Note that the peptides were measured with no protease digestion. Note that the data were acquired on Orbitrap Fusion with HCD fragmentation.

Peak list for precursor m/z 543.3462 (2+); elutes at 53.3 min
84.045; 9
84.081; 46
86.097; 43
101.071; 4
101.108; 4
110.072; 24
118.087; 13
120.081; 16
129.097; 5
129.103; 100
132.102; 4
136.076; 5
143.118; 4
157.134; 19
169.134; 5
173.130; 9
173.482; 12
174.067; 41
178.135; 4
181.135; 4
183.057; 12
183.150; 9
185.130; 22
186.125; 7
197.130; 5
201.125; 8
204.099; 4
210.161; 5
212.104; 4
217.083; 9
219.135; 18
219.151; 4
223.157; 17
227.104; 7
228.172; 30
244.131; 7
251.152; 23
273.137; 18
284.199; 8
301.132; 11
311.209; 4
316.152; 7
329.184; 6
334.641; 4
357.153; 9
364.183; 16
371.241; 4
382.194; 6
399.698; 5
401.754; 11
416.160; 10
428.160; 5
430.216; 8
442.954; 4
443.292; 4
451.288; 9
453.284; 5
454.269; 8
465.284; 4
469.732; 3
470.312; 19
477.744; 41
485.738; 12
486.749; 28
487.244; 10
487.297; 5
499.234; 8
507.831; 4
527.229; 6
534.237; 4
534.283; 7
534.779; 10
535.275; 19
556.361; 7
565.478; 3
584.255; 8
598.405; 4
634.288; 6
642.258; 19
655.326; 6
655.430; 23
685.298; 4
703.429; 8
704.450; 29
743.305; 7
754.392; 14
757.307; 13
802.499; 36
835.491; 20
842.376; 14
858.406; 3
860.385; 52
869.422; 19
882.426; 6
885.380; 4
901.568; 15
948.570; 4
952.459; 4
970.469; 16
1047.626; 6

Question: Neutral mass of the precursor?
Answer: Multiplying (m/z − 1.00728) by 2 gives a neutral mass of 1084.678 Da.

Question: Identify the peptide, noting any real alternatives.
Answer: ALVFGKPVRV, probability 99%

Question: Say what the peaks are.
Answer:
84.081  immonium K-NH3
86.097  immonium L/I
101.108  immonium K
118.087  y1
120.081  immonium F
157.134  a2
185.130  b2
284.199  b3
401.754  y7++
451.288  y8++
453.284  y4-NH3
470.312  y4
507.831  y9++
598.405  y5
655.430  y6
802.499  y7
901.568  y8

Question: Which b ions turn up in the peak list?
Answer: b2 and b3.

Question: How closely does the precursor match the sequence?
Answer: The calculated m/z comes out at 543.3451, for an error of +2.0 ppm.

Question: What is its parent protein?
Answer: Matrin-3 (MATR3, P43243), residues 459 to 468.